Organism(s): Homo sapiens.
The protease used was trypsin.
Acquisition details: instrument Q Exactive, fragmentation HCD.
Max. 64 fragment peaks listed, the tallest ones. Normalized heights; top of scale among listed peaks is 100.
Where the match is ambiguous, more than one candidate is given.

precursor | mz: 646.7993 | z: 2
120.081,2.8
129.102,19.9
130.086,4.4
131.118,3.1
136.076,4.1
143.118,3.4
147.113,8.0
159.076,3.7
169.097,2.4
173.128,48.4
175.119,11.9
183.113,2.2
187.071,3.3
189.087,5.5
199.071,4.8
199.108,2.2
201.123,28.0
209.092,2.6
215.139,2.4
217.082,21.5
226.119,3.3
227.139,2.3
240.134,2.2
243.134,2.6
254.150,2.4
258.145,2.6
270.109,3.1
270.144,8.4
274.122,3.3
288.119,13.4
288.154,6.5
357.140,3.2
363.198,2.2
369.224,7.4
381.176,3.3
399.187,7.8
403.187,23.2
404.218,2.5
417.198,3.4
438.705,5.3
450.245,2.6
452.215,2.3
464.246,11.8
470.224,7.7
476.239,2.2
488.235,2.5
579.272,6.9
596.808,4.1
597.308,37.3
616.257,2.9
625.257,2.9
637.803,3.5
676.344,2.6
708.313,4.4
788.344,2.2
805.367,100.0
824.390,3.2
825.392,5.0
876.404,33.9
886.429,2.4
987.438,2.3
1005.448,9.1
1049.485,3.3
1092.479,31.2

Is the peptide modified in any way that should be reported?
No reportable modification.

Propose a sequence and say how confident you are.
1. SLSEAPEDTSTR - 99%

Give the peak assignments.
169.10: internal-AP; 173.13: a2+; 175.12: y1+; 183.11: b2-H2O+; 189.09: internal-TS; 199.07: internal-SE-H2O; 201.12: b2+; 217.08: internal-SE; 270.11: internal-SEA-H2O; 270.14: b3-H2O+; 288.12: internal-SEA; 288.15: b3+; 363.20: y3+; 399.19: b4-H2O+; 403.19: y7++; 417.20: b4+; 438.71: y8++; 464.25: y4+; 470.22: b5-H2O+; 488.24: b5+; 579.27: y5+; 708.31: y6+; 788.34: y7-NH3+; 805.37: y7+; 876.40: y8+; 987.44: y9-H2O+; 1005.45: y9+; 1092.48: y10+

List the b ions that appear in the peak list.
b2, b3, b4 and b5.

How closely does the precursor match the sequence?
Calculated m/z: 646.8019; error: -4.0 ppm.